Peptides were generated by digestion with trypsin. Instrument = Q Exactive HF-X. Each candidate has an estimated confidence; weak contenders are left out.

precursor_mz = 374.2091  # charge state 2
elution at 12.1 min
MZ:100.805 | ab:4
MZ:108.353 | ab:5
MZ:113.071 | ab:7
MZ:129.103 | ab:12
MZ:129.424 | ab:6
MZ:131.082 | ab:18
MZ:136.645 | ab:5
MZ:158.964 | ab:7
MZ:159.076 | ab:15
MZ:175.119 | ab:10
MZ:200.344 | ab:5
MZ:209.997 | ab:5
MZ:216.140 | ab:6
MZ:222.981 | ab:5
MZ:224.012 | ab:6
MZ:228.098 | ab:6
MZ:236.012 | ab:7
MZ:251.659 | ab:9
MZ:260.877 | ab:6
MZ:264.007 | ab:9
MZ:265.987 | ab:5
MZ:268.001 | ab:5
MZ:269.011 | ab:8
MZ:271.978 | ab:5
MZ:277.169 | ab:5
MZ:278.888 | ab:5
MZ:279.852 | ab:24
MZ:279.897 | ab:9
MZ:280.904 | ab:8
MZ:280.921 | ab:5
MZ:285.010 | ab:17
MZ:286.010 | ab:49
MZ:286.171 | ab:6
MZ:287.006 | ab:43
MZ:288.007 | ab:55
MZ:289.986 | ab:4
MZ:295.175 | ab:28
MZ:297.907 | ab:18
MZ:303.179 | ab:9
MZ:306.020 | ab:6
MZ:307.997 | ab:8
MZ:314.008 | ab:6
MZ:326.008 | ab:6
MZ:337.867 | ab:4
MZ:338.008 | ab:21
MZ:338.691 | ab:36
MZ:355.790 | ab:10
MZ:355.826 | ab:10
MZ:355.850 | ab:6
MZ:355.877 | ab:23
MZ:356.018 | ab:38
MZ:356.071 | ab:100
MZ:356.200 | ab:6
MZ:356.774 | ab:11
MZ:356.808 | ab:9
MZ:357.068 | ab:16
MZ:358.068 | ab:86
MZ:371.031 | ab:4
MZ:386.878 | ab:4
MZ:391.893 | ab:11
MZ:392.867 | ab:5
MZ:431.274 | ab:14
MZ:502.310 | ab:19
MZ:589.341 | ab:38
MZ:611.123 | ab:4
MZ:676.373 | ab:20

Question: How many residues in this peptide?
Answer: Peptide length = 7 residues.

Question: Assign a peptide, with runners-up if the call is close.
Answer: ASSAKQR (very strong)

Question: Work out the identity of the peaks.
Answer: y1 175.119; y2 303.179; y3 431.274; y4 502.310; y4++ 251.659; y5 589.341; y5++ 295.175; y6 676.373; y6++ 338.691; b2 159.076; y5-H2O++ 286.171; b3-H2O 228.098; a2 131.082

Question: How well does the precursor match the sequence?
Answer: Error +0.2 ppm vs. calculated m/z 374.2090.

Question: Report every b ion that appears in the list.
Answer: b2.